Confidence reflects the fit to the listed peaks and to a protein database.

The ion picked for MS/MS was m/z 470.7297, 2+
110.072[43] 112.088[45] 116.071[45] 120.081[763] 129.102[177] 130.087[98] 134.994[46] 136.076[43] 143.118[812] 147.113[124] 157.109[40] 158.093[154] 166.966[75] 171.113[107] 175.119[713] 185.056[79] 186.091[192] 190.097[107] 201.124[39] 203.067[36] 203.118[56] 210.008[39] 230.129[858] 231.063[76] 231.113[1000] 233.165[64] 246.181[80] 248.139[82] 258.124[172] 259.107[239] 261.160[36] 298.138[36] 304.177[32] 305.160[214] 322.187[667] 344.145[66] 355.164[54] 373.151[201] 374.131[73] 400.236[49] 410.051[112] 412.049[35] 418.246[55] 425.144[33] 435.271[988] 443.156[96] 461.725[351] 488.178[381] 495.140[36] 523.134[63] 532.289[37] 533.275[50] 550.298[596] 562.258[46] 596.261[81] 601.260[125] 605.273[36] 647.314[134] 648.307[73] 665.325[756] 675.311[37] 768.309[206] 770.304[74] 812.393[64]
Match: QFDDLFR (very high)
Theoretical neutral mass: 939.4450 Da
Mass error: -0.2 ppm
Explained intensity: 59%
Protein: Alpha-N-acetylgalactosaminide alpha-2,6-sialyltransferase 6 (ST6GALNAC6, Q969X2)
Taxon: Homo sapiens
Measured neutral mass: 939.445 Da
Order not shown by the fragments: none
Ion assignments:
110.072[43](?) 112.088[45](imm R-NH3) 116.071[45](?) 120.081[763](imm F) 129.102[177](?) 130.087[98](?) 134.994[46](?) 136.076[43](?) 143.118[812](?) 147.113[124](?) 157.109[40](y1-H2O) 158.093[154](y1-NH3) 166.966[75](?) 171.113[107](?) 175.119[713](y1) 185.056[79](?) 186.091[192](?) 190.097[107](?) 201.124[39](?) 203.067[36](internal DD-CO) 203.118[56](?) 210.008[39](?) 230.129[858](?) 231.063[76](internal DD) 231.113[1000](?) 233.165[64](internal LF-CO) 246.181[80](?) 248.139[82](a2) 258.124[172](b2-H2O) 259.107[239](b2-NH3) 261.160[36](internal LF) 298.138[36](?) 304.177[32](y2-H2O) 305.160[214](y2-NH3) 322.187[667](y2) 344.145[66](internal DDL) 355.164[54](?) 373.151[201](b3-H2O) 374.131[73](b3-NH3) 400.236[49](?) 410.051[112](?) 412.049[35](?) 418.246[55](y3-NH3) 425.144[33](?) 435.271[988](y3) 443.156[96](?) 461.725[351](p-H2O++) 488.178[381](b4-H2O) 495.140[36](?) 523.134[63](?) 532.289[37](y4-H2O) 533.275[50](y4-NH3) 550.298[596](y4) 562.258[46](?) 596.261[81](?) 601.260[125](b5-H2O) 605.273[36](?) 647.314[134](y5-H2O) 648.307[73](?) 665.325[756](y5) 675.311[37](?) 768.309[206](?) 770.304[74](?) 812.393[64](y6)

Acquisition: Biological source: Homo sapiens. Proteolysis was carried out with trypsin. MS2 fragmentation method: HCD.